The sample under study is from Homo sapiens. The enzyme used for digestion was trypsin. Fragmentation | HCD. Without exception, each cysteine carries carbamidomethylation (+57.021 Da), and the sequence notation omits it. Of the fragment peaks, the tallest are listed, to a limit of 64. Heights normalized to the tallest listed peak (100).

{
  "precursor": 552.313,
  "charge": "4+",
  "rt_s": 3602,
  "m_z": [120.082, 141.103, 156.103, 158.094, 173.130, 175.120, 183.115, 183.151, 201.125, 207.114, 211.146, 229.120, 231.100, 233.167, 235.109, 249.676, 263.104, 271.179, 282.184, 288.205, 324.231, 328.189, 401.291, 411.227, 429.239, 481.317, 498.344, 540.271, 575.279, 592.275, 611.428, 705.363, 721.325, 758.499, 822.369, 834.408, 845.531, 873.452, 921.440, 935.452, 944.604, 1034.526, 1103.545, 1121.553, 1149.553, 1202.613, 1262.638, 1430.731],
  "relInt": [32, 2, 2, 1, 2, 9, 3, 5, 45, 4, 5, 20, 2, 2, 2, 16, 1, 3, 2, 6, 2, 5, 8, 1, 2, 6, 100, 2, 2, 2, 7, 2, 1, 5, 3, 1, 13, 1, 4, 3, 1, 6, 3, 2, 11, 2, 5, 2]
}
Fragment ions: y1 (175.120), y2 (288.205), y3 (401.291), y4 (498.344), y4++ (249.676), y5 (611.428), y6 (758.499), y7 (845.531), y8 (944.604), b2 (229.120), b3 (328.189), b4 (429.239), b9 (1034.526), b10 (1149.553), b10++ (575.279), b11 (1262.638), y1-NH3 (158.094), y2-NH3 (271.179), y4-NH3 (481.317), b4-H2O (411.227), b5-H2O (540.271), b13-H2O (1430.731), a2 (201.125), a10 (1121.553), internal-IP-CO (183.151), internal-SF-CO (207.114), internal-IP (211.146), internal-TE (231.100), internal-SF (235.109), internal-FD (263.104), internal-IPL (324.231), F immonium (120.082)
Best match: DIVTESNKFDLVSFIPLLR
Estimated confidence: 0.99
Molecular formula: C102H164N24O30
Backbone bonds with an ion: 13 of 18
Protein: Protein VAC14 homolog (VAC14, Q08AM6)
Protein positions: 163-181
Measured neutral mass: 2205.223 Da
Stretches of unproven order: D1-I2, E5-F9